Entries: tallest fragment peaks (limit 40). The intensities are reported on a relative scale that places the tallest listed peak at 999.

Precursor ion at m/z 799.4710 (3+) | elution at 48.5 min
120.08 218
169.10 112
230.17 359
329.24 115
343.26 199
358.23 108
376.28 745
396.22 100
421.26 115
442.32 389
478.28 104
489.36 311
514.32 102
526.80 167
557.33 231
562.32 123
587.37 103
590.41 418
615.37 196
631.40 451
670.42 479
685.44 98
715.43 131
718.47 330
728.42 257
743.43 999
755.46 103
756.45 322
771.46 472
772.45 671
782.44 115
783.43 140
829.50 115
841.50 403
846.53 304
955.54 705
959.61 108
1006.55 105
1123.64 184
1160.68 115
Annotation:
* 376.28 = y1+
* 489.36 = y2+
* 590.41 = y3+
* 718.47 = y4+
* 846.53 = y5+
* 959.61 = y6+
* 1160.68 = y8+
* 343.26 = b1+
* 728.42 = b4+
* 841.50 = b5+
* 955.54 = b6+
* 1123.64 = b8+
* 829.50 = y5-NH3+
* 396.22 = internal-INPA
* 230.17 = cleaved tag
Putative peptide: (tmt)-LQQEINPALNSLQQTLK(tmt) (secure, 99%)
Mods: a TMT 6/10/11-plex tag on the N-terminus and a TMT 6/10/11-plex tag on K17
Elemental formula: C100[13C]8H184N26[15N]2O32
Bonds covered: 12 of 16
Protein match: Laminin subunit alpha 3 (Lama3, A0A1B0GWM3)
Protein's organism: Rattus norvegicus
Residues whose order the peaks leave open: Q2-E4, P7-A8, N10-S11

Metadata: Sample species: Rattus norvegicus. Sample details: material: adenohypophysis; multiplexed conditions: negative control and GnRH (gonadorelin) treated. Proteolysis: trypsin. Note that the data were acquired on Q Exactive HF with HCD fragmentation.